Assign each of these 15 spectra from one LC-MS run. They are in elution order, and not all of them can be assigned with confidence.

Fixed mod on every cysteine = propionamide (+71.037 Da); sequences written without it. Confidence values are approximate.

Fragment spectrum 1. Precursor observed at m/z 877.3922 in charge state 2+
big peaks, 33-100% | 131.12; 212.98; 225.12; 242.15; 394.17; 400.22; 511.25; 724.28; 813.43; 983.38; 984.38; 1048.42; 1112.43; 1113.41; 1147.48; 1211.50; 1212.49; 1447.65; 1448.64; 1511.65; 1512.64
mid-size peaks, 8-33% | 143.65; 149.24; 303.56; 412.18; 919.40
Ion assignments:
  984.38 y8
  1113.41 y9 +E
  1212.49 y10 +V
  1512.64 y14
  242.15 b2 +IQ
  1448.64 y14-64
  225.12 b2-17
Potential peptides:
* IQGGSVVEMQ(+0.98)GDEM(+15.99)TR [more likely than not, 70%]
* IQGGSVVEMQGDEM(+15.99)TR with an M+1 precursor [less likely, 10%]
The extra dalton could be deamidation or an isotope peak.

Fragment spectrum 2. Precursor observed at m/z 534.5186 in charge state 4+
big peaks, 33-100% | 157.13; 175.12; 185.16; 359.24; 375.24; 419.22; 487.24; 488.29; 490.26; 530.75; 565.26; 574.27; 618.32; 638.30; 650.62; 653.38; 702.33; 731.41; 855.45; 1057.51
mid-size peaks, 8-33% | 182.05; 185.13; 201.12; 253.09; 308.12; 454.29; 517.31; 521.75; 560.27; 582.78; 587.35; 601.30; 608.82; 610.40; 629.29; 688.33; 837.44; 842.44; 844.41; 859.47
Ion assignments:
  175.12 y1 +R
  375.24 y3 +SL
  490.26 y4 +D
  618.32 y5 +Q
  731.41 y6 +L
  859.47 y7 +Q
  487.24 b8^2+
  530.75 b9^2+ +S
  574.27 b10^2+ +S
  638.30 b11^2+ +Q
  702.33 b12^2+ +Q
  601.30 y5-17
  842.44 y7-17
  521.75 b9-18^2+
  565.26 b10-18^2+
  629.29 b11-18^2+
  201.12 internal LS
Potential peptides:
* RREDTLSDSSQQLQDSLR with an M+1 precursor [almost certain, 99%]

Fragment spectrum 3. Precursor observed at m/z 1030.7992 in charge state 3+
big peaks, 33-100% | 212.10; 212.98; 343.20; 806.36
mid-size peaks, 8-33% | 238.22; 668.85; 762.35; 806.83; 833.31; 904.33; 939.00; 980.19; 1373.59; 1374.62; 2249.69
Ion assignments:
  343.20 y3 +PNL
  762.35 y7
  833.31 b7
  806.36 b14^2+
  212.10 internal NP
Potential peptides:
* KSEDEEDASKDTYIIECQGIGM(+15.99)TNPNL with an M+3 precursor [about even, 55%]

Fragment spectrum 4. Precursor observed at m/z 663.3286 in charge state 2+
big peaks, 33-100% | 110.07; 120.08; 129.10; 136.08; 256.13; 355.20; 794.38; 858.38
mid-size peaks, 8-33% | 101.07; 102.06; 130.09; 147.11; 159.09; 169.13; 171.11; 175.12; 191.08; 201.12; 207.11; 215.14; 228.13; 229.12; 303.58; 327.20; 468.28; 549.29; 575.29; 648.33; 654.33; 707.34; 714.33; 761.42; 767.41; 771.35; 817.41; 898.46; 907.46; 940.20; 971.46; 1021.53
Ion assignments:
  175.12 y1 +R
  714.33 y6
  771.35 y7 +G
  858.38 y8 +S
  971.46 y9 +L
  256.13 b2 +(+27.99)-NI
  355.20 b3 +V
  468.28 b4 +L
  707.34 y7-64
  794.38 y8-64
  907.46 y9-64
  228.13 a2
  327.20 a3
  654.33 prec-18^2+
  201.12 internal LS
  120.08 immonium F
Potential peptides:
* (+27.99)-NIVLSGGSTM(+15.99)FR [highly likely, 85%]

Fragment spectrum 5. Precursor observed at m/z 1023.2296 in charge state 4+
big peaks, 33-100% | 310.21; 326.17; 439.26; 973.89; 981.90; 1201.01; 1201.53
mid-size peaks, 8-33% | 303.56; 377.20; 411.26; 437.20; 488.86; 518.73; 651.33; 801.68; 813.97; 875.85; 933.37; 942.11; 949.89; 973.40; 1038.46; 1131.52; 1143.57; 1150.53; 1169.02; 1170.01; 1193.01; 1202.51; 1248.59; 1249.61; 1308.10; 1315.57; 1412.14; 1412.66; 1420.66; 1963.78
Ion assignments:
  377.20 y3 +TEK
  875.85 y14^2+
  933.37 y15^2+ +D
  981.90 y16^2+ +P
  1038.46 y17^2+ +I
  1201.01 y20^2+ +PEV
  1248.59 b11
  949.89 y16-64^2+
  973.40 y16-17^2+
  1169.02 y20-64^2+
  1131.52 b10-18
  310.21 internal LVP
  326.17 internal VEP
  439.26 internal PIVE
  651.33 internal PEVIPD
  973.89 y16-17^2+ isotope
Potential peptides:
* YASICQQNGLVPIVEPEVIPDGSHDM(+15.99)EHCQYVTEK with an M+3 precursor [about even, 55%]

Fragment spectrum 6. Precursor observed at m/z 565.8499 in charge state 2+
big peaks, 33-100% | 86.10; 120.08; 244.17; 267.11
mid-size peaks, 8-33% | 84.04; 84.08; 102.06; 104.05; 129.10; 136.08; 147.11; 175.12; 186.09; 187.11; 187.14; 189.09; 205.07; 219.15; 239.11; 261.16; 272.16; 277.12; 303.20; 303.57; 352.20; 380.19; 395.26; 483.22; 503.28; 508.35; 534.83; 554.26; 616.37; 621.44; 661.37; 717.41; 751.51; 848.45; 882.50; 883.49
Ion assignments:
  147.11 y1 +K
  244.17 y2 +P
  751.51 y7
  267.11 b2 +(+27.99)-TH
  380.19 b3 +L
  661.37 b6 +PLA
  129.10 y1-18
  102.06 a1
  239.11 a2
  352.20 a3
  395.26 internal LPLA
  508.35 internal PLALL
  84.08 immonium K-17
  86.10 immonium L/I
Potential peptides:
* (+27.99)-THLPLALLPK [more likely than not, 75%]

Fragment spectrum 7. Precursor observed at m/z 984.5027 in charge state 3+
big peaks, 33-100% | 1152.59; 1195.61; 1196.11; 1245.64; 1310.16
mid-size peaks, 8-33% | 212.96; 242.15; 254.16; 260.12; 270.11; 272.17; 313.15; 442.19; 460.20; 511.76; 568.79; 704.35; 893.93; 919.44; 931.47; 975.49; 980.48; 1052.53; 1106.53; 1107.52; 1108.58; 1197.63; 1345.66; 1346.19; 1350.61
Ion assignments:
  704.35 y6
  1106.53 y10
  1108.58 y20^2+
  1195.61 y22^2+ +SS
  260.12 b3 +TGT
  460.20 b5 +AE
  313.15 b4-18
  442.19 b5-18
  1196.11 y22^2+ isotope
Potential peptides:
* TGTAEVSSILEERILGADTSVDLEETGR with an M+3 precursor [about even, 60%]

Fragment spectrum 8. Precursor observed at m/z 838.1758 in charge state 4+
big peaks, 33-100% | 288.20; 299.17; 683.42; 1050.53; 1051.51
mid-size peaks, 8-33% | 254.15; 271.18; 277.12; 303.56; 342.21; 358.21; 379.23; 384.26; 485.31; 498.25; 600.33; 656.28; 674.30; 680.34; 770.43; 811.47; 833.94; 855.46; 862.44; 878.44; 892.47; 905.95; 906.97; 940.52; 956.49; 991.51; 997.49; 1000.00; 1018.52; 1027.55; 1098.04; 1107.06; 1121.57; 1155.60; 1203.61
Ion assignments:
  683.42 y6
  342.21 y6^2+
  811.47 y7 +Q
  940.52 y8 +E
  1027.55 y9 +S
  1155.60 y10 +Q
  906.97 y16^2+
  674.30 b7
  1098.04 b21^2+
  862.44 y15-18^2+
  656.28 b7-18
  299.17 internal QVA
  379.23 internal LAPP
  680.34 internal PPALWD
Potential peptides:
* ESDTGLAPPALWDLAADKQ(+0.98)TLQSEQPLQVAR [about even, 50%]

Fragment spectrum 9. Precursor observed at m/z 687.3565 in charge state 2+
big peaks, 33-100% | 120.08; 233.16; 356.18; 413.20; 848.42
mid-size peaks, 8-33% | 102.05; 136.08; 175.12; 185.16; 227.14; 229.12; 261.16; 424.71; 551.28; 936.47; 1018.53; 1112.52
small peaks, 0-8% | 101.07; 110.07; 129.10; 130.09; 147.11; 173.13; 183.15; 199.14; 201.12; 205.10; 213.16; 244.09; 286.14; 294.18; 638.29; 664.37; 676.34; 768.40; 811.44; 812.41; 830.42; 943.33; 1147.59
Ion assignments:
  175.12 y1 +R
  638.29 y5
  848.42 y7 +PI
  424.71 y7^2+
  1018.53 y9 +GL
  1147.59 y10 +E
  227.14 b2 +(+27.99)-VV
  356.18 b3 +E
  413.20 b4 +G
  830.42 y7-18
  199.14 a2
  201.12 internal VE-28
  229.12 internal VE
  286.14 internal VEG
  102.05 immonium E
  120.08 immonium F
Potential peptides:
* (+27.99)-VVEGLPINDFSR [highly likely, 90%]

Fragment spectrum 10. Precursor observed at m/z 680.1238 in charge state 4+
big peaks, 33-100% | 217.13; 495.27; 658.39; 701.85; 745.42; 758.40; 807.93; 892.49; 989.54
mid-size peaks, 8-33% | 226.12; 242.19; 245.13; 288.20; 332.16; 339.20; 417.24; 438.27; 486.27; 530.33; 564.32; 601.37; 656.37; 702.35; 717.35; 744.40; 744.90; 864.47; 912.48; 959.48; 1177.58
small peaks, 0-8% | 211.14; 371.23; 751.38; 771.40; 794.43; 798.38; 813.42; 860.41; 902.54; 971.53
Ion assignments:
  288.20 y2 +LR
  417.24 y3 +E
  530.33 y4 +L
  601.37 y5 +A
  658.39 y6 +G
  745.42 y7 +S
  892.49 y8 +F
  989.54 y9 +P
  495.27 y9^2+
  242.19 b2 +IK
  371.23 b3 +E
  656.37 b5 +WV
  771.40 b6 +D
  1177.58 b9 +KYD
  701.85 b12^2+ +PGA
  758.40 b13^2+ +L
  807.93 b14^2+ +V
  864.47 b15^2+ +I
  971.53 y9-18
  486.27 y9-18^2+
  211.14 internal IP
  217.13 internal PF-28
  226.12 internal PGA
  245.13 internal PF
  332.16 internal PFS
  339.20 internal PGAL
  438.27 internal PGALV
Potential peptides:
* IKEWVDKYDPGALVIPFSGALELR with an M+1 precursor [almost certain, 99%]

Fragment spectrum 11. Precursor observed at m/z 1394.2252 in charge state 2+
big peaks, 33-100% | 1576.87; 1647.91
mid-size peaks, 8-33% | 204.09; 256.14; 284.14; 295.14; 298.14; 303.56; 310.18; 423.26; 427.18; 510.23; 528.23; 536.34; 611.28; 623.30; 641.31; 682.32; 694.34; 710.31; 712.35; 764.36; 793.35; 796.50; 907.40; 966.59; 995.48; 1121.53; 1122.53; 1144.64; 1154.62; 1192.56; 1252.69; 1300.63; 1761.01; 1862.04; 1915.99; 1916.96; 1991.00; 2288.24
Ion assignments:
  310.18 y2 +YK
  423.26 y3 +L
  536.34 y4 +I
  796.50 y6 +FL
  966.59 y8 +AV
  1252.69 y11 +GND
  1576.87 y14 +PQV
  1647.91 y15 +A
  1761.01 y16 +I
  1862.04 y17 +T
  2288.24 y21
  295.14 b3-18
  907.40 b8-18
  1121.53 b10-18
  1122.53 b10-17
  1192.56 b11-18
  256.14 internal PW-28
  284.14 internal PW
  298.14 internal PEA
  427.18 internal PEAE
  528.23 internal PEAET
  611.28 internal PQVGND
  710.31 internal PWPEAE
Potential peptides:
* NTPWPEAETIAPQVGNDAVFLILYK with an M+1 precursor [highly likely, 90%]

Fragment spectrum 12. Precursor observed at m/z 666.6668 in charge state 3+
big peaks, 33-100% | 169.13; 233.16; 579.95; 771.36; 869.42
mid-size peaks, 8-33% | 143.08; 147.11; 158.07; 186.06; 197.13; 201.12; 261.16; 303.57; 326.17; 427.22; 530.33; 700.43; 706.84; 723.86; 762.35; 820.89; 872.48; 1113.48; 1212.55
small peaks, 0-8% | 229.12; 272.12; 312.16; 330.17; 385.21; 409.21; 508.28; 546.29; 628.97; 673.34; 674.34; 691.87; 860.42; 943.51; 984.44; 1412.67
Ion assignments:
  147.11 y1 +K
  984.44 y8
  1113.48 y9 +E
  1212.55 y10 +V
  1412.67 y12 +TV
  706.84 y12^2+
  771.36 y13^2+ +E
  820.89 y14^2+ +V
  869.42 y15^2+ +P
  579.95 y15^3+
  628.97 y16^3+ +F
  261.16 b2 +IF
  762.35 y13-18^2+
  860.42 y15-18^2+
  233.16 a2
  169.13 internal PV-28
  197.13 internal PV
  201.12 internal TV
  229.12 internal VE
  312.16 internal VET-18
  326.17 internal PVE
  330.17 internal VET
  427.22 internal PVET
Potential peptides:
* IFPVETVVEEAIQCAEK, carrying a sodium ion in place of a proton (+21.982 Da) at an undetermined site [highly likely, 90%]

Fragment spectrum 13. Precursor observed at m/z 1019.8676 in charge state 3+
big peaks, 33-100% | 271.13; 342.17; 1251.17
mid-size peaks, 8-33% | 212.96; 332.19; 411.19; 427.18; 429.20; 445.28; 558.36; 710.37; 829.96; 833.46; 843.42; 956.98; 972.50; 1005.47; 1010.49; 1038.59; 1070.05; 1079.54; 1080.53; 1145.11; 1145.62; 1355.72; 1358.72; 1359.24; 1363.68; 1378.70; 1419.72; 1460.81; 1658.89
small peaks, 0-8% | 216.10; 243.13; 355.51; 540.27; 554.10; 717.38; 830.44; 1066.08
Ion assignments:
  332.19 y3 +NAK
  445.28 y4 +I
  558.36 y5 +I
  1145.62 y10
  1658.89 y16
  829.96 y16^2+
  1145.11 y22^2+
  1251.17 y24^2+ +PD
  1358.72 y26^2+ +SQ
  271.13 b2 +(+27.99)-EL
  342.17 b3 +A
  429.20 b4 +S
  956.98 b19^2+
  1070.05 b21^2+ +PE
  1363.68 b26^2+
  411.19 b4-18
  243.13 a2
  216.10 internal SQ
  427.18 internal PDVD
Potential peptides:
* (+27.99)-ELASQPDVDGFLVGGASLKPEFVDIINAK [about even, 40%]

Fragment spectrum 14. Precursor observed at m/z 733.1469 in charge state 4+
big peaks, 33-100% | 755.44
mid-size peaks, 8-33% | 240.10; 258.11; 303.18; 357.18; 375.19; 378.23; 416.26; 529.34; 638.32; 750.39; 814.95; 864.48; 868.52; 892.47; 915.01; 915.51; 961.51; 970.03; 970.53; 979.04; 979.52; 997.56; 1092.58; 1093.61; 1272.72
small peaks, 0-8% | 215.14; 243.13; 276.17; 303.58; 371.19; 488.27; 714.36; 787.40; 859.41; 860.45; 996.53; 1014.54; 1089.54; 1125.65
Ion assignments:
  303.18 y2 +QR
  416.26 y3 +L
  529.34 y4 +L
  755.44 y6 +PE
  378.23 y6^2+
  868.52 y7 +L
  997.56 y8 +E
  1125.65 y9 +K
  1272.72 y10 +F
  814.95 y13^2+ +DQL
  864.48 y14^2+ +V
  915.01 y15^2+ +T
  979.04 y16^2+ +Q
  1092.58 y19^2+ +GGI
  375.19 b4
  488.27 b5 +I
  859.41 b9
  970.03 y16-18^2+
  970.53 y16-17^2+
  258.11 b3-18
  357.18 b4-18
  215.14 internal IE-28
  243.13 internal IE
  371.19 internal IEQ
  915.51 y15^2+ isotope
Potential peptides:
* STSVIEQGGIQTVDQLFKELPELLQR with an M+1 precursor [almost certain, 98%]

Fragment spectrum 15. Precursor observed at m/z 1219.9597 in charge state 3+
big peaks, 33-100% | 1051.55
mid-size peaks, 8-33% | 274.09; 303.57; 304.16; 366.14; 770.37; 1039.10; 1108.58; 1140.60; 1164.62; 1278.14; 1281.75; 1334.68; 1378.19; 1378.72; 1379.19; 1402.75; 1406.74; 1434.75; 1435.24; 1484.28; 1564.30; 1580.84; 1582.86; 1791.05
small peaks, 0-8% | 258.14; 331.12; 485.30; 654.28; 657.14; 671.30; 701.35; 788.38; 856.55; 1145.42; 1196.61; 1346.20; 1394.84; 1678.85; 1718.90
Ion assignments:
  304.16 y2 +ER
  1580.84 y13
  1140.60 y19^2+
  1278.14 y21^2+ +FQ
  1334.68 y22^2+ +L
  1378.19 y23^2+ +S
  1434.75 y24^2+ +L
  1484.28 y25^2+ +V
  788.38 b8
  1108.58 y19-64^2+
  1346.20 y23-64^2+
  1402.75 y24-64^2+
  671.30 b7-18
  770.37 b8-18
  258.14 internal SAV
  331.12 internal TND
Potential peptides:
* SITNDSAVLSLFQSINTM(+15.99)HPQLLELLNQLDER with an M+2 precursor [highly likely, 90%]

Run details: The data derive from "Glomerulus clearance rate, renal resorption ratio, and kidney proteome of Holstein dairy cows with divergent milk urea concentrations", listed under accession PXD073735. In terms of species, the sample is from Bos taurus. Sample details: strain: German Holstein; material: kidney cortex and medulla; medium: total mixed ration, 15% crude protein. The digest was prepared with trypsin. Data acquired on Q Exactive HF.